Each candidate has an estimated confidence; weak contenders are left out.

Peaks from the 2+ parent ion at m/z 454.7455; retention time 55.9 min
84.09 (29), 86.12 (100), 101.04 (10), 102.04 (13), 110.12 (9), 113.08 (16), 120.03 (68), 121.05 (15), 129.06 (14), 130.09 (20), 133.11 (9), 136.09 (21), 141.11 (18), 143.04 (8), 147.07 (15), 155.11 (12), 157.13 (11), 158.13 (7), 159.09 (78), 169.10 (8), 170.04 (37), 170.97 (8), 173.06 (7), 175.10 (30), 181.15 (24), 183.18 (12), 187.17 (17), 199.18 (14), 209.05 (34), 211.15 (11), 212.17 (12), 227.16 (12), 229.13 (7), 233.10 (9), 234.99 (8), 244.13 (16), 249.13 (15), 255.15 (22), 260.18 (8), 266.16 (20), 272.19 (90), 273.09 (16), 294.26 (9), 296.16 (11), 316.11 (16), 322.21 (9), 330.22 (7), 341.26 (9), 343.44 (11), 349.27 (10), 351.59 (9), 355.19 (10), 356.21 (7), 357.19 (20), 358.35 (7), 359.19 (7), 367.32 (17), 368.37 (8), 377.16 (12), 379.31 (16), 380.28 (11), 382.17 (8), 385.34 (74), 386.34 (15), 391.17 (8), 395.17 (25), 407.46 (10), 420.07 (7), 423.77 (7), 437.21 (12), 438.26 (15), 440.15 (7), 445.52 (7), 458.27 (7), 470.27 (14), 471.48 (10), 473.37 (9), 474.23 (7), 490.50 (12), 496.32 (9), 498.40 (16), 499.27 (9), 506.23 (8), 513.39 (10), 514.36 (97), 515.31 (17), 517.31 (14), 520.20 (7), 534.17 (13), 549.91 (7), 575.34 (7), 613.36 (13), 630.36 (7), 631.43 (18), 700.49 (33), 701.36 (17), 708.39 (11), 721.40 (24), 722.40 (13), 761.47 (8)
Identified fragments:
86.12 → Imm-L/I
514.36 → y4
272.19 → y2
385.34 → y3
209.05 → b2
700.49 → y6
175.10 → y1
84.09 → a1
395.17 → b4
181.15 → a2
255.15 → y2-17
515.31 → y4 M+1
701.36 → y6 M+1
386.34 → y3 M+1
613.36 → y5
377.16 → b4-18
157.13 → y1-18
296.16 → b3
506.23 → b5-18
Match: [Gln->pyro-Glu]-QPSVELPR
Confidence in the match: 0.99
PTMs: cyclisation to pyroglutamate on the N-terminus; Molecular formula: C40H65N11O13; Monoisotopic mass: 907.4763 Da; Precursor mass error: +0.1 ppm; Bonds covered: 6 of 7; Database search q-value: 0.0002; Neutral mass: 907.476 Da; Stretches of unproven order: Q1-P2

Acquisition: The sample originates from Toxoplasma gondii. For digestion, trypsin was used. The data come from Orbitrap Eclipse. Expect fragment mass errors of up to 0.5 m/z.